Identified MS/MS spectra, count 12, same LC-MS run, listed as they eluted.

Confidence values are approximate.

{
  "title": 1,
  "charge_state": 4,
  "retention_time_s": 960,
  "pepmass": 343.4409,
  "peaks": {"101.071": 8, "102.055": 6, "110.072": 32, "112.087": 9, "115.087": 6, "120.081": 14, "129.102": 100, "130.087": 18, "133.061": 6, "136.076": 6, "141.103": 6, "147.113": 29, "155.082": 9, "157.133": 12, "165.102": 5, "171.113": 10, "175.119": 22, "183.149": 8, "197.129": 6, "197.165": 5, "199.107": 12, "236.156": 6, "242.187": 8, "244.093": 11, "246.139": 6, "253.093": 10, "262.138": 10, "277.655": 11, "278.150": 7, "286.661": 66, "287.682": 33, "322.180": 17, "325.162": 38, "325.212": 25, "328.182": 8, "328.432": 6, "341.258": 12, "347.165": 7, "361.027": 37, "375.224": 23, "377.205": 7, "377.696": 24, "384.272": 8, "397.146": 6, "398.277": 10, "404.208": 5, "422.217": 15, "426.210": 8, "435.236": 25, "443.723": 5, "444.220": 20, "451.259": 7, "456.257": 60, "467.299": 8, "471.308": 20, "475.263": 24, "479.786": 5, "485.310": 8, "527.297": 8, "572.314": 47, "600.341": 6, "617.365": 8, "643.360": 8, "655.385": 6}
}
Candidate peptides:
  KLVGSDQAPGRDK | 99%
Interpreted peaks:
147.113 y1
262.138 y2
475.263 y4
572.314 y5
286.661 y5++
643.360 y6
322.180 y6++
443.723 y8++
325.162 y9+++
242.187 b2
341.258 b3
398.277 b4
485.310 b5
600.341 b6
129.102 y1-H2O
130.087 y1-NH3
277.655 y5-H2O++
278.150 y5-NH3++
377.205 y7-H2O++
377.696 y7-NH3++
467.299 b5-H2O
426.210 PGRD internal
101.071 immonium Q
112.087 immonium R-NH3

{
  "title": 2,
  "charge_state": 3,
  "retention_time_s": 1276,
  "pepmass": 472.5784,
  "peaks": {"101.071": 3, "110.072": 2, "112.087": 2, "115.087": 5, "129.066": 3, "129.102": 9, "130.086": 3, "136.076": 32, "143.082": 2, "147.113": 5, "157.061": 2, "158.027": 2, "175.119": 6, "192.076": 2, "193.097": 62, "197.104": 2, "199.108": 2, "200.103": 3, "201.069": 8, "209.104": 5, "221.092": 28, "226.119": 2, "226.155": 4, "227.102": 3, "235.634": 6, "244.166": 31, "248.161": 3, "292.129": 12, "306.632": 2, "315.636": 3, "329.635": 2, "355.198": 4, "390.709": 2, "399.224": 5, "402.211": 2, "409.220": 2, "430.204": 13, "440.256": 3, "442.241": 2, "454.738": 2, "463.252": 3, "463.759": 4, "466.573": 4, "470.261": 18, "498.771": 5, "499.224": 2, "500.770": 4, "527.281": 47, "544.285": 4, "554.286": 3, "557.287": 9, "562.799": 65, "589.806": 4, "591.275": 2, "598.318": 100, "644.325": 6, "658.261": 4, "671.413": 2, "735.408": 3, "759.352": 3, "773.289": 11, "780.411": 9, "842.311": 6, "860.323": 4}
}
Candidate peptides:
  GYAAGAQPRPSANR | 99%
Interpreted peaks:
175.119 y1
544.285 y5
399.224 y7++
463.252 y8++
498.771 y9++
527.281 y10++
562.799 y11++
598.318 y12++
221.092 b2
292.129 b3
430.204 y4-NH3
780.411 y7-NH3
390.709 y7-NH3++
454.738 y8-NH3++
554.286 y11-NH3++
589.806 y12-NH3++
193.097 a2
466.573 p-H2O+++
115.087 AA-CO internal
129.066 AG internal
143.082 AA internal
200.103 AQ internal
226.119 QP internal
101.071 immonium Q
112.087 immonium R-NH3
136.076 immonium Y

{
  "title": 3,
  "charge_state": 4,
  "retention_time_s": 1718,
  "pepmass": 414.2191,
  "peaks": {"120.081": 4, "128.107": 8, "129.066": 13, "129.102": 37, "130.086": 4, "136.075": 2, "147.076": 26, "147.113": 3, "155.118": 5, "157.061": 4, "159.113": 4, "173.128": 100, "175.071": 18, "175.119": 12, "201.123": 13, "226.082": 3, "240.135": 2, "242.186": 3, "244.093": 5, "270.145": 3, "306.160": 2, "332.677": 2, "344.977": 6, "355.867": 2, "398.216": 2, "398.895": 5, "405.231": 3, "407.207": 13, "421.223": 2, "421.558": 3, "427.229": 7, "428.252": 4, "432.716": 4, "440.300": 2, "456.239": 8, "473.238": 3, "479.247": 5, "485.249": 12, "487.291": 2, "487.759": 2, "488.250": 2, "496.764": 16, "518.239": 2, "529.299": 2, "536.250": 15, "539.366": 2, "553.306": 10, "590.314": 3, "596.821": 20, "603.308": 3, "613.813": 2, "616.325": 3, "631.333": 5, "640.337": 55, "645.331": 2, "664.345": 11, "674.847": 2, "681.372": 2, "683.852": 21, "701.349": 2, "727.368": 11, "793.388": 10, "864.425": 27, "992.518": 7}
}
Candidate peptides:
  TVSSSSLKAEKETMR | 99%
Interpreted peaks:
175.119 y1
306.160 y2
407.207 y3
536.250 y4
664.345 y5
332.677 y5++
793.388 y6
864.425 y7
432.716 y7++
992.518 y8
496.764 y8++
553.306 y9++
596.821 y10++
398.216 y10+++
640.337 y11++
427.229 y11+++
683.852 y12++
456.239 y12+++
727.368 y13++
485.249 y13+++
201.123 b2
674.847 b13++
518.239 y4-H2O
487.759 y8-H2O++
488.250 y8-NH3++
631.333 y11-H2O++
270.145 b3-H2O
173.128 a2
147.076 SS-CO internal
157.061 SS-H2O internal
175.071 SS internal
242.186 LK internal

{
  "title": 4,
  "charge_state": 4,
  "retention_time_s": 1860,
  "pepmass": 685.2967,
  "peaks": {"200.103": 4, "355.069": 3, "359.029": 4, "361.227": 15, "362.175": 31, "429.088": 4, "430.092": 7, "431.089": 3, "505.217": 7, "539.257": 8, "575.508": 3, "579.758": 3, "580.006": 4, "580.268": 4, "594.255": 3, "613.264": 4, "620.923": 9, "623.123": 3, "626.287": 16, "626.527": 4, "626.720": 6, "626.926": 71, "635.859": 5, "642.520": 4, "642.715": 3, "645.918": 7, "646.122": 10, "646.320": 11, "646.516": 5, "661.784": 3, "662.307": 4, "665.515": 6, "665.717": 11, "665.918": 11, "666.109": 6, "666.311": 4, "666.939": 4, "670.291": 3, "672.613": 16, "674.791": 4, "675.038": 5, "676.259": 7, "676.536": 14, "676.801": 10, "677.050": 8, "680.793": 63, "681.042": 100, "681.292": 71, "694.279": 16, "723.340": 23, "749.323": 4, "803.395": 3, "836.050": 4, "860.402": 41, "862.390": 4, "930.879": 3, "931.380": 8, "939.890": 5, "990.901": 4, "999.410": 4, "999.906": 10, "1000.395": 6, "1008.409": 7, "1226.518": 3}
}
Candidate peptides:
  GYSDRDGYGRDRDYSDHPSGGSYR | 90%
Interpreted peaks:
539.257 y5
626.287 y6
723.340 y7
362.175 y7++
860.402 y8
613.264 y11++
694.279 b6
505.217 b13+++
939.890 b16++
626.926 b16+++
1008.409 b17++
672.613 b17+++
930.879 b16-H2O++
931.380 b16-NH3++
999.410 b17-H2O++
999.906 b17-NH3++
680.793 p-H2O++++
681.042 p-NH3++++
681.292 p-NH3++++ M+1

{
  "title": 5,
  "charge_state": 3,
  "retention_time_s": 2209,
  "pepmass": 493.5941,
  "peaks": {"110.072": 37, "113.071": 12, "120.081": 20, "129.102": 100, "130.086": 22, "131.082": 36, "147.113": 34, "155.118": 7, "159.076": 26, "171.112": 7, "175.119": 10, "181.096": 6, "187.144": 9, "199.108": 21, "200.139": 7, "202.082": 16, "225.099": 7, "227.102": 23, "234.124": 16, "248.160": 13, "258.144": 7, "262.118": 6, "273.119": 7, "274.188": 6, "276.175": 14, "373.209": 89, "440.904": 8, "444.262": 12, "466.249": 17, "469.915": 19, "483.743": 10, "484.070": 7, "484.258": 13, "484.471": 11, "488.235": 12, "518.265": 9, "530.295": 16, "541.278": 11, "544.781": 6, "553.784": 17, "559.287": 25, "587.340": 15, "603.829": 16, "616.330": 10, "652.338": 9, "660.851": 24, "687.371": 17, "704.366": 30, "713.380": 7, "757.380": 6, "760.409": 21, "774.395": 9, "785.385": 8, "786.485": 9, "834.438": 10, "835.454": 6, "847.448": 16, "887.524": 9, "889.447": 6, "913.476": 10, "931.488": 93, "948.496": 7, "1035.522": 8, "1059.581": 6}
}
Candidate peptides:
  ASNFKPFAKDPEK | 99%
Interpreted peaks:
147.113 y1
373.209 y3
488.235 y4
616.330 y5
687.371 y6
834.438 y7
931.488 y8
466.249 y8++
1059.581 y9
530.295 y9++
603.829 y10++
660.851 y11++
440.904 y11+++
704.366 y12++
469.915 y12+++
159.076 b2
273.119 b3
553.784 b10++
129.102 y1-H2O
130.086 y1-NH3
258.144 y2-H2O
913.476 y8-H2O
652.338 y11-NH3++
774.395 b7-H2O
544.781 b10-H2O++
131.082 a2
199.108 PE-CO internal
200.139 AK internal
202.082 SN internal
227.102 PE internal
234.124 NF-CO internal
262.118 NF internal
444.262 KPFA internal
559.287 PFAKD internal
120.081 immonium F

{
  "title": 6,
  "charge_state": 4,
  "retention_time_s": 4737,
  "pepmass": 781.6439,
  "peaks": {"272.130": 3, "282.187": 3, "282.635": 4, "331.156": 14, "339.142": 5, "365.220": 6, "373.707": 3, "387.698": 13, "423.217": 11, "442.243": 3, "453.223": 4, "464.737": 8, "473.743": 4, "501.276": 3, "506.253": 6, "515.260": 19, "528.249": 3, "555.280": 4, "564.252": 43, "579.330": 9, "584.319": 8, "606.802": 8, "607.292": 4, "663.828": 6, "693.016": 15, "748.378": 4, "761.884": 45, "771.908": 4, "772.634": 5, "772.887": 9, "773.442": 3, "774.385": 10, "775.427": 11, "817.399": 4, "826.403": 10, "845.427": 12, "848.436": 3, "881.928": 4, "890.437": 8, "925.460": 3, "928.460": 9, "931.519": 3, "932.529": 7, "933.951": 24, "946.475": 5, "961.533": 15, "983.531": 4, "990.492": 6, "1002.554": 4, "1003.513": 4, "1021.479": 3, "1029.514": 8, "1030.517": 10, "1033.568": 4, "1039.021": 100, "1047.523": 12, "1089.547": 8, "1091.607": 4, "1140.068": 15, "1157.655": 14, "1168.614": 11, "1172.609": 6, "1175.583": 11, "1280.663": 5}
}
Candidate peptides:
  HGGSPQPLATTPLSQEPVNPPSEASPTRDR | 90%
Interpreted peaks:
606.802 y11++
663.828 y12++
761.884 y14++
826.403 y15++
890.437 y16++
933.951 y17++
990.492 y18++
1039.021 y19++
693.016 y19+++
1089.547 y20++
1140.068 y21++
1175.583 y22++
1280.663 y24++
339.142 b4
564.252 b6
331.156 b7++
774.385 b8
387.698 b8++
845.427 b9
423.217 b9++
946.475 b10
473.743 b10++
1047.523 b11
817.399 y15-H2O++
881.928 y16-NH3++
1030.517 y19-NH3++
928.460 b10-H2O
464.737 b10-H2O++
1029.514 b11-H2O
515.260 b11-H2O++
442.243 SPTR internal
555.280 PLSQE internal

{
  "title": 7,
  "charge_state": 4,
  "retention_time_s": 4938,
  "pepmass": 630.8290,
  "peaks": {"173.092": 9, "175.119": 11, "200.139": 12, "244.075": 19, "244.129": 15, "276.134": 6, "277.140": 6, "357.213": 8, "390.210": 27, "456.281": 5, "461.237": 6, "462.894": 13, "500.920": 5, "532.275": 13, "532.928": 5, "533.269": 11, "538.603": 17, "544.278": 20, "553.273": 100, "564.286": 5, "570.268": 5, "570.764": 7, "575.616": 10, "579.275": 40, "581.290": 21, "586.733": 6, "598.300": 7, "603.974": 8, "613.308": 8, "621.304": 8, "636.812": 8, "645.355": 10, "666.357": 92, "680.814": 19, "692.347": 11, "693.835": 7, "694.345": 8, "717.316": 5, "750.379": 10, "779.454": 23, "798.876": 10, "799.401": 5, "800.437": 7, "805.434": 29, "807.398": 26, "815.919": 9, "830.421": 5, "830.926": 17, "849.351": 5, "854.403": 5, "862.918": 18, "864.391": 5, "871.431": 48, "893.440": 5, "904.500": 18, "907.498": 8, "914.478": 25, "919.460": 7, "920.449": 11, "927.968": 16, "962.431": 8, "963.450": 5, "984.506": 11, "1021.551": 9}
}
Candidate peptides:
  KYEETQKEVHNLNQLLYSQR | 90%
Interpreted peaks:
175.119 y1
390.210 y3
553.273 y4
277.140 y4++
666.357 y5
907.498 y7
1021.551 y8
636.812 b10++
693.835 b11++
462.894 b11+++
750.379 b12++
807.398 b13++
538.603 b13+++
871.431 b14++
581.290 b14+++
927.968 b15++
984.506 b16++
862.918 b14-NH3++
919.460 b15-NH3++
357.213 KEV internal

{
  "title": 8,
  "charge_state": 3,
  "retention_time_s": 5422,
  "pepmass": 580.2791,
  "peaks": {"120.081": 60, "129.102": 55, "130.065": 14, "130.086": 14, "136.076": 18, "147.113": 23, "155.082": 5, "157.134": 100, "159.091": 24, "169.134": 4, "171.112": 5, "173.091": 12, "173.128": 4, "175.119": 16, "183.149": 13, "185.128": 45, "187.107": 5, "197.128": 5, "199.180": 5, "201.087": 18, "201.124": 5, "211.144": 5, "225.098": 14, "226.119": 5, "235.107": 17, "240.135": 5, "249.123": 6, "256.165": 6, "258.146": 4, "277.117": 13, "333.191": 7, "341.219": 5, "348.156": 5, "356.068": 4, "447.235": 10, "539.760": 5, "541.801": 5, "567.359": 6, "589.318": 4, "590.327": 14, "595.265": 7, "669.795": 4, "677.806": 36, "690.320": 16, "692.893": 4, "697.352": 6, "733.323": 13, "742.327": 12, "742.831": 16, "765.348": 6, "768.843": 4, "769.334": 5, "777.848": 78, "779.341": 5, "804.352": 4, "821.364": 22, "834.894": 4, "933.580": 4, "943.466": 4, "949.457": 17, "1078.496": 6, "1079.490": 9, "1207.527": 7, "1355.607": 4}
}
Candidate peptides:
  ALAEFEEKMNENWK | 99%
Interpreted peaks:
147.113 y1
333.191 y2
447.235 y3
690.320 y5
821.364 y6
949.457 y7
1078.496 y8
677.806 y10++
742.327 y11++
777.848 y12++
185.128 b2
256.165 b3
129.102 y1-H2O
130.086 y1-NH3
595.265 y9-H2O++
733.323 y11-H2O++
768.843 y12-H2O++
769.334 y12-NH3++
157.134 a2
173.091 AE-CO internal
201.087 AE internal
240.135 EK-H2O internal
249.123 EF-CO internal
258.146 EK internal
277.117 EF internal
348.156 AEF internal
120.081 immonium F
159.091 immonium W
742.831 y11++ M+1

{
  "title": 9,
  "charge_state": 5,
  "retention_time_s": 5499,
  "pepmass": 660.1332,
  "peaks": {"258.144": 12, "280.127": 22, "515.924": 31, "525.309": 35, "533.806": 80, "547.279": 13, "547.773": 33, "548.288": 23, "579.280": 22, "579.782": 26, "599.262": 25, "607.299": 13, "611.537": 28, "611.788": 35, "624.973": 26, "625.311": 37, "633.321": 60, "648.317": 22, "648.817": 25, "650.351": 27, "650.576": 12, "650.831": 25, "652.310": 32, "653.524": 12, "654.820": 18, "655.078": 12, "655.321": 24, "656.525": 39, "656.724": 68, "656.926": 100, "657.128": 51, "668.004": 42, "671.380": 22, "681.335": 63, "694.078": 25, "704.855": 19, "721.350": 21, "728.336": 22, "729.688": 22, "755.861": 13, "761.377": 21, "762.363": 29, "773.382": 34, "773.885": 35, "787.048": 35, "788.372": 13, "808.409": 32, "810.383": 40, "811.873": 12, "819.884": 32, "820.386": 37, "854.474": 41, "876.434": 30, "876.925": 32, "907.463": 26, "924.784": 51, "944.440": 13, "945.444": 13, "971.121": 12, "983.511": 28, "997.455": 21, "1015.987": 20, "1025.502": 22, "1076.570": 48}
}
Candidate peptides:
  FRTFEEKDIELHLESSSHQETLDHIQK | 90%
Interpreted peaks:
525.309 y4
854.474 y7
983.511 y8
819.884 y14++
876.434 y15++
668.004 y17+++
787.048 y20+++
579.280 y24^5
681.335 b5
810.383 b6
648.317 b10++
704.855 b11++
773.382 b12++
515.924 b12+++
924.784 b23+++
258.144 y2-NH3
547.279 y9-H2O++
547.773 y9-NH3++
1015.987 b17-H2O++
656.525 p-H2O^5
656.724 p-NH3^5
648.817 b10++ M+1
656.926 p-NH3^5 M+1
657.128 p-NH3^5 M+2
773.885 b12++ M+1
820.386 y14++ M+1

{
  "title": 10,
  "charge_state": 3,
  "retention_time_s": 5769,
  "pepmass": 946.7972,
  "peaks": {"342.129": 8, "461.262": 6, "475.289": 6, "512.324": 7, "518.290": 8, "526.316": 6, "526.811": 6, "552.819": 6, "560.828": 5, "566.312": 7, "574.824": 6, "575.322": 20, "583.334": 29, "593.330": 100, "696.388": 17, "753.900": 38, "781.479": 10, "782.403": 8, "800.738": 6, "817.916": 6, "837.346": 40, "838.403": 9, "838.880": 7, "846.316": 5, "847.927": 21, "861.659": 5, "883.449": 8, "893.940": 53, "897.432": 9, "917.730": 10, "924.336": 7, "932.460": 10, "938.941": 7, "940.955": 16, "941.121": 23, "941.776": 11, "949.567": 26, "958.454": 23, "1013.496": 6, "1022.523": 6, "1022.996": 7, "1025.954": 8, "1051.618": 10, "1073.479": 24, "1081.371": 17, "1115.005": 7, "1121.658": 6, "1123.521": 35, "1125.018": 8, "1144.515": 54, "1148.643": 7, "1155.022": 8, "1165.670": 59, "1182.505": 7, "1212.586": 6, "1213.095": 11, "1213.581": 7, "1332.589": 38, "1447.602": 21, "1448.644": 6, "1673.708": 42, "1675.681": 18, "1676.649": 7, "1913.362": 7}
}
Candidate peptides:
  TPLRDKLNINPEDGMADYSDPSYVK | 90%
Interpreted peaks:
593.330 y5
958.454 y8
1073.479 y9
1144.515 y10
1332.589 y12
1447.602 y13
1673.708 y15
837.346 y15++
1051.618 b9
526.316 b9++
1165.670 b10
583.334 b10++
696.388 b12++
753.900 b13++
782.403 b14++
847.927 b15++
883.449 b16++
940.955 b17++
1123.521 b20++
575.322 y5-H2O
461.262 b8-NH3++
1148.643 b10-NH3
574.824 b10-NH3++
932.460 b17-NH3++
1013.496 b18-H2O++
1115.005 b20-NH3++
941.121 p-NH3+++
342.129 PED internal

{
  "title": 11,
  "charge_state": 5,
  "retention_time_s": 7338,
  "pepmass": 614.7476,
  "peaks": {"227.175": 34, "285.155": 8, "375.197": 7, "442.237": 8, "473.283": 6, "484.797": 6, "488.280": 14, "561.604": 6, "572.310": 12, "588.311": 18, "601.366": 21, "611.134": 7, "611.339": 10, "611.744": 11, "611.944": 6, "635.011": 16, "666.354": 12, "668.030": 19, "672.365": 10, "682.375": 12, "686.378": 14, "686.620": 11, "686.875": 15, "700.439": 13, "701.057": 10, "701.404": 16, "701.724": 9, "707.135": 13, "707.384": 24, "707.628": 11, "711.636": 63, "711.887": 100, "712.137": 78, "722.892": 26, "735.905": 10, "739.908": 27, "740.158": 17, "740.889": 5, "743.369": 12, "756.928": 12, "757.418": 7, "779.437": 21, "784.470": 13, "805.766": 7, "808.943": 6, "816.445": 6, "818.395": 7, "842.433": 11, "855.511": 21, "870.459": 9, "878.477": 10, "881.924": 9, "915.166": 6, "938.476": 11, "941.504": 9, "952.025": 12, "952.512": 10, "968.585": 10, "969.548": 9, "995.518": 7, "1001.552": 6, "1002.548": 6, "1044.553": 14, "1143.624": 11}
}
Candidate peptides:
  ILTGGADKNVVVFDKSSEQILATLKGHTK | 90%
Interpreted peaks:
442.237 y4
784.470 y7
855.511 y8
968.585 y9
484.797 y9++
756.928 y14++
878.477 y16++
952.025 y17++
635.011 y17+++
1001.552 y18++
668.030 y18+++
701.057 y19+++
227.175 b2
870.459 b9
969.548 b10
779.437 b15++
1143.624 b22++
941.504 b27+++
952.512 b10-NH3
611.134 p-H2O^5
611.339 p-NH3^5
Likely interfering peptide: LLSTKGDTLDVVLLEAR/3 at m/z 615.03, with y3 375.197, y4 488.280, y5 601.366, b8 816.445, b10 1044.553

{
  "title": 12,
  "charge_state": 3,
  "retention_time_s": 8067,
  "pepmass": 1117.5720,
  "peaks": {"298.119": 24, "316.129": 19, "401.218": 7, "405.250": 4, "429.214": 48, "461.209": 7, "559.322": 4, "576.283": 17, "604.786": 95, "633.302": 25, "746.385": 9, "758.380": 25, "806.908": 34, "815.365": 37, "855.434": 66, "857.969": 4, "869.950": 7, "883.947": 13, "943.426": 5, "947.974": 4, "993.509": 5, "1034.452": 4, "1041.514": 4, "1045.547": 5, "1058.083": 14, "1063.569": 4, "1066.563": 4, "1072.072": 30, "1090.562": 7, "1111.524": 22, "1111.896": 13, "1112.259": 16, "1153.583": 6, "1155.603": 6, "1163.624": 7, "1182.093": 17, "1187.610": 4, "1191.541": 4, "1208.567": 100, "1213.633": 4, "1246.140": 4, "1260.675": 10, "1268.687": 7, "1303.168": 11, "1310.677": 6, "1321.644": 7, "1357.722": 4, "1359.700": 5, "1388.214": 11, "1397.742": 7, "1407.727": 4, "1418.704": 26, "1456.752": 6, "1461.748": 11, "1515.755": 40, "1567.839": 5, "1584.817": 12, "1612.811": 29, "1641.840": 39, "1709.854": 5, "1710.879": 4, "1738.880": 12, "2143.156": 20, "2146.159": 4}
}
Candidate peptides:
  [Acetyl]-SWLFGINKGPKGEGAGPPPPLPPAQPGAEGGGDR | 99%
Interpreted peaks:
461.209 y5
815.365 y9
943.426 y10
1111.524 y12
1208.567 y13
604.786 y13++
1321.644 y14
1418.704 y15
1515.755 y16
758.380 y16++
1612.811 y17
806.908 y17++
1709.854 y18
855.434 y18++
883.947 y19++
947.974 y21++
1153.583 y25++
1182.093 y26++
1246.140 y27++
1303.168 y28++
1359.700 y29++
1388.214 y30++
1461.748 y31++
316.129 b2
429.214 b3
576.283 b4
633.302 b5
746.385 b6
1045.547 b9
1456.752 b13
1584.817 b15
1641.840 b16
1738.880 b17
869.950 b17++
1072.072 b21++
1191.541 y13-NH3
298.119 b2-H2O
401.218 a3
1111.896 p-NH3+++
405.250 PPPL internal

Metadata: The origin of the sample is Homo sapiens. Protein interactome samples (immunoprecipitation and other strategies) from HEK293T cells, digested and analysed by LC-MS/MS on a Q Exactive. Sample details: strain: HEK293T; material: cells. Proteins were cut into peptides with trypsin. Peptide fragmentation: HCD.